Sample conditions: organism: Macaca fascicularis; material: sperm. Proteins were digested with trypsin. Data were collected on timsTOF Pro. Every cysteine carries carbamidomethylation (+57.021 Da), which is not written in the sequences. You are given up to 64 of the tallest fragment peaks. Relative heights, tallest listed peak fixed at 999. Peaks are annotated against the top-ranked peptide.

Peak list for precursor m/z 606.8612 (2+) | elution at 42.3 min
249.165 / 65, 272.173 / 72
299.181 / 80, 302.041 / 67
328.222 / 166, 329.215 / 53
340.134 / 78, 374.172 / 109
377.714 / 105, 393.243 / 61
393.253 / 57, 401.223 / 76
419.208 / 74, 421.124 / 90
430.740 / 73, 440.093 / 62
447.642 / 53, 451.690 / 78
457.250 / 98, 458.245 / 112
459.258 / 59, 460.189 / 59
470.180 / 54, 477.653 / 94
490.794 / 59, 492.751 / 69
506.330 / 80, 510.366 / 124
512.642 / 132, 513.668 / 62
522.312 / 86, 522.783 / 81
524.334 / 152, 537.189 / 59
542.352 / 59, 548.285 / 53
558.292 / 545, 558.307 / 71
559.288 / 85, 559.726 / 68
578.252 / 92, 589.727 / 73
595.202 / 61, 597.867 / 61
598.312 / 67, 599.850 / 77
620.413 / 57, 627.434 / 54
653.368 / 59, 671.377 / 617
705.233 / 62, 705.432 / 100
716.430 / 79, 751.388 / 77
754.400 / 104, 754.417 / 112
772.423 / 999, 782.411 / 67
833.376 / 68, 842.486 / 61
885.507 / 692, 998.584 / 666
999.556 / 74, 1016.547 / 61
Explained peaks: 272.173 [y2 +PR], 457.250 [y4 +GQ], 558.292 [y5 +T], 671.377 [y6 +L], 772.423 [y7 +T], 885.507 [y8 +L], 998.584 [y9 +L], 328.222 [b3 +TIL], 542.352 [b5 +LT], 653.368 [y6-H2O], 754.417 [y7-H2O], 377.714 [y7-H2O 2+], 490.794 [y9-H2O 2+], 524.334 [b5-H2O], 597.867 [prec-H2O 2+]
Best hit: TILLTLTGQPR, 99%
Error: -13.1 ppm; Intensity explained: 55%; Backbone bonds with an ion: 7 of 10; Precursor neutral mass: 1211.708 Da